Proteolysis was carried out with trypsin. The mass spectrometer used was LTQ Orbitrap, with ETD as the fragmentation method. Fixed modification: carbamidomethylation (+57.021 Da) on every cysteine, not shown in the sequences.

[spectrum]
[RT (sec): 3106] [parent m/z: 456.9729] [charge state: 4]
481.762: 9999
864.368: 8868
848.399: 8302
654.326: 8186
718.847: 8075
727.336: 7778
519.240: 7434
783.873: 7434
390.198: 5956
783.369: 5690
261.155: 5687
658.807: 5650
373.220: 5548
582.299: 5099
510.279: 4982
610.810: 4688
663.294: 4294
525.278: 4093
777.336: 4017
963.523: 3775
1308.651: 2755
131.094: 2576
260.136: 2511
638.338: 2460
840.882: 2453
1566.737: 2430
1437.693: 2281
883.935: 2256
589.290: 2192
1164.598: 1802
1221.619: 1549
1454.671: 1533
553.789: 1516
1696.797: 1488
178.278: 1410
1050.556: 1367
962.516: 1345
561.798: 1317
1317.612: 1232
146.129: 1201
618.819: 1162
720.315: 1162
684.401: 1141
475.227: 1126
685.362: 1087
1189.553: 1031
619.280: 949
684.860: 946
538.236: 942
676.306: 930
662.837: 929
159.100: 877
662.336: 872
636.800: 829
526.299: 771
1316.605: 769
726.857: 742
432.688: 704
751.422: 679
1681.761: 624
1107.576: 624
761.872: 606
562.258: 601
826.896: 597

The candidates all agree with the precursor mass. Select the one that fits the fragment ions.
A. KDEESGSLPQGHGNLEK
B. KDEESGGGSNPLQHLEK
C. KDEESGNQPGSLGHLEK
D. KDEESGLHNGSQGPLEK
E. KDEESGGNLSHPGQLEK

Best fit: B

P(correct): 0.99
Fragment annotation: 481.762 [z8++], 864.368 [c9], 848.399 [c16++], 654.326 [z13++], 718.847 [z14++], 727.336 [c14++], 519.240 [c4], 783.873 [c15++], 390.198 [c3], 783.369 [z15++], 261.155 [c2], 658.807 [c13++], 373.220 [z3], 582.299 [z11++], 510.279 [z4], 610.810 [z12++], 663.294 [c6], 525.278 [z9++], 777.336 [c8], 963.523 [z8+H], 1308.651 [z13+H], 131.094 [z1], 260.136 [z2], 638.338 [z5], 840.882 [z16++], 1566.737 [c15], 1437.693 [z14+H], 1164.598 [z11+H], 1221.619 [z12+H], 553.789 [z10++], 1050.556 [z9+H], 962.516 [z8], 1317.612 [c13 isotope], 146.129 [c1], 720.315 [c7], 538.236 [c11++], 526.299 [y4], 1316.605 [c13], 432.688 [c9++], 751.422 [z6], 1681.761 [z16+H], 1107.576 [z10+H]